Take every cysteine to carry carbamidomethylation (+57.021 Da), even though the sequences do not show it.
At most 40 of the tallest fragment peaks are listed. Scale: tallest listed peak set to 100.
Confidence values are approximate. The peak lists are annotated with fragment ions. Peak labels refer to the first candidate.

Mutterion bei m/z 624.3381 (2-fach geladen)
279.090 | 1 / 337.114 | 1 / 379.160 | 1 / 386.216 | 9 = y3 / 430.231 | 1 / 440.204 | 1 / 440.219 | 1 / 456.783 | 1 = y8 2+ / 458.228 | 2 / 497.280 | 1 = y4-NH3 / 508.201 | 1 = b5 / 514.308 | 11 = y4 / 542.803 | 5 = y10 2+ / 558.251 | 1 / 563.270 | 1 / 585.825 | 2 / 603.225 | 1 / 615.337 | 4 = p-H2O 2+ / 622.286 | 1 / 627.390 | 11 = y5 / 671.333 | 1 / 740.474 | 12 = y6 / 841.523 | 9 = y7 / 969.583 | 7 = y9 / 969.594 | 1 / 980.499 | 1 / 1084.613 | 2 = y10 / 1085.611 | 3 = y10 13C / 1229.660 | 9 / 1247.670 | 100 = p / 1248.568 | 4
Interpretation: YDGATLIKPNR, probability 99%
Precursor mass error: -4.3 ppm | Backbone bonds with an ion: 8 of 10 | Source protein: Bifunctional protein HldE (hldE, Q9A2C5) | Location: 192-202 | Precursor neutral mass: 1246.662 Da | Residues whose order the peaks leave open: P9-R11

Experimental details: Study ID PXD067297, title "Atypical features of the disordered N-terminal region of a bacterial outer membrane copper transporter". Organism of origin: Caulobacter vibrioides NA1000. Peptides were produced with trypsin as the protease. The instrument used was timsTOF Pro.